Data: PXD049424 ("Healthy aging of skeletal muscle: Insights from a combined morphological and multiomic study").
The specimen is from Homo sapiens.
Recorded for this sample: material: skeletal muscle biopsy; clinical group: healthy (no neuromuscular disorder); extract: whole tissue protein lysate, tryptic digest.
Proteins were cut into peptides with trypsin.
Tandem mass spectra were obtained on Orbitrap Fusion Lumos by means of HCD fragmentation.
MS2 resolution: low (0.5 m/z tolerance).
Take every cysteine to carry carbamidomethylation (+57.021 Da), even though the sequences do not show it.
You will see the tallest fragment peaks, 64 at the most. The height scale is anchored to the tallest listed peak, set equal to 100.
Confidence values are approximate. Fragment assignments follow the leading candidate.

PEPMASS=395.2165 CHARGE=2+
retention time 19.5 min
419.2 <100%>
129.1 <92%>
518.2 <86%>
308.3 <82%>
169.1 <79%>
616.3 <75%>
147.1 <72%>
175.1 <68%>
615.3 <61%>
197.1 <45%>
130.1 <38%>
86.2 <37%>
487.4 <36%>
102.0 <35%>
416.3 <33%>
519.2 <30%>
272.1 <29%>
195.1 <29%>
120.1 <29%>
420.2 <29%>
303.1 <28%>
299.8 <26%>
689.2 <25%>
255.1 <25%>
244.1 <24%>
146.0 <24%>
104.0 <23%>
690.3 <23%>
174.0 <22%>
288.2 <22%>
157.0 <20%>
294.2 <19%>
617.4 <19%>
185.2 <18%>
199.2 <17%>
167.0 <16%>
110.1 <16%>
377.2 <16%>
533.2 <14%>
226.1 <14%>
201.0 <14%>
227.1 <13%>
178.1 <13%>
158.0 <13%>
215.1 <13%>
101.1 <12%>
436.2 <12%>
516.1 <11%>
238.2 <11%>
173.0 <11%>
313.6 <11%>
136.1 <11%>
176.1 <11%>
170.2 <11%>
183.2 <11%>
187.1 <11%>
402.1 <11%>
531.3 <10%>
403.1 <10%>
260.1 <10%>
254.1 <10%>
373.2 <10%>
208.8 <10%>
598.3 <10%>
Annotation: 120.1 is Imm-F, 147.1 is a(2), 157.0 is b(2)-18 or y(1)-18, 175.1 is y(1), 244.1 is a(3), 254.1 is b(3)-18 or y(2)-18, 255.1 is y(2)-17 or b(3)-17, 272.1 is b(3) or y(2), 308.3 is y(5)^2, 419.2 is y(3), 420.2 is y(3) 13C, 518.2 is y(4) or b(5), 615.3 is y(5) or b(6)
Sequences that fit:
1) SSPVFPR (confidence 99%)
Mods: none; Chemical formula: C36H56N10O10; Monoisotopic mass: 788.4181 Da; Mass error: +0.5 ppm; Bonds covered: 3 of 6; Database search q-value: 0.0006; From protein: Desmin (DES, P17661); Location: 31-37; Taxon: Homo sapiens; Termini: one end was not made by the enzyme